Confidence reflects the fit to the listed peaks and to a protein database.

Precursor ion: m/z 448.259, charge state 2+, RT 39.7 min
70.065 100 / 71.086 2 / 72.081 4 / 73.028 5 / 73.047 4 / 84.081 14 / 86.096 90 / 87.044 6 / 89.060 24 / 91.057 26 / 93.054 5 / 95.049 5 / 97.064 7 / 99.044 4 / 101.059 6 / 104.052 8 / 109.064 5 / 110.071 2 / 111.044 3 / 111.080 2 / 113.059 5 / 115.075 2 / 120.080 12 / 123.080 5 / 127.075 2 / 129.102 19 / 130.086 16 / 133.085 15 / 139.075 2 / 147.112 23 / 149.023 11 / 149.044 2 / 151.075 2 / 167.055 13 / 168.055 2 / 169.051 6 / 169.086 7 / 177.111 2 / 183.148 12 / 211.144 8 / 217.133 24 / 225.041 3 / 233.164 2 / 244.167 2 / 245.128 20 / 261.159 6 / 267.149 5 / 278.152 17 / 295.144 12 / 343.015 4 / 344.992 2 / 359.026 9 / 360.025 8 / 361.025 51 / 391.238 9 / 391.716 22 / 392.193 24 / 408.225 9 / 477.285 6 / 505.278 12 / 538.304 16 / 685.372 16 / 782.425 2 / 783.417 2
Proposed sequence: LPFFLMK
Est. probability: 99%
PTMs: none | Monoisotopic mass: 894.5037 Da | Matched intensity: 65% | Cleavages seen: 6 of 6 | Source protein: Uncharacterized protein YGR237C (YGR237C, P50089) | Organism: Saccharomyces cerevisiae | Measured neutral mass: 894.503 Da
Ion assignments:
70.065 100 (immonium P) / 71.086 2 (?) / 72.081 4 (?) / 73.028 5 (?) / 73.047 4 (?) / 84.081 14 (immonium K-NH3) / 86.096 90 (immonium L/I) / 87.044 6 (?) / 89.060 24 (?) / 91.057 26 (?) / 93.054 5 (?) / 95.049 5 (?) / 97.064 7 (?) / 99.044 4 (?) / 101.059 6 (?) / 104.052 8 (immonium M) / 109.064 5 (?) / 110.071 2 (?) / 111.044 3 (?) / 111.080 2 (?) / 113.059 5 (?) / 115.075 2 (?) / 120.080 12 (immonium F) / 123.080 5 (?) / 127.075 2 (?) / 129.102 19 (y1-H2O) / 130.086 16 (y1-NH3) / 133.085 15 (?) / 139.075 2 (?) / 147.112 23 (y1) / 149.023 11 (?) / 149.044 2 (?) / 151.075 2 (?) / 167.055 13 (?) / 168.055 2 (?) / 169.051 6 (?) / 169.086 7 (?) / 177.111 2 (?) / 183.148 12 (a2) / 211.144 8 (b2) / 217.133 24 (int. PF-CO) / 225.041 3 (?) / 233.164 2 (int. FL-CO) / 244.167 2 (?) / 245.128 20 (int. PF) / 261.159 6 (int. FL) / 267.149 5 (int. FF-CO) / 278.152 17 (y2) / 295.144 12 (int. FF) / 343.015 4 (?) / 344.992 2 (?) / 359.026 9 (?) / 360.025 8 (?) / 361.025 51 (?) / 391.238 9 (y3) / 391.716 22 (y6 2+) / 392.193 24 (int. PFF) / 408.225 9 (int. FFL) / 477.285 6 (a4) / 505.278 12 (b4) / 538.304 16 (y4) / 685.372 16 (y5) / 782.425 2 (y6) / 783.417 2 (?)

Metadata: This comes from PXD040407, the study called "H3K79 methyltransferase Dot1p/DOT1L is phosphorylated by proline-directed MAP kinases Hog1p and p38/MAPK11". The sample was sourced from Saccharomyces cerevisiae. Conditions of this sample: material: purified Dot1p protein (gel band). Peptides were produced with trypsin as the protease. Spectra from Q Exactive HF.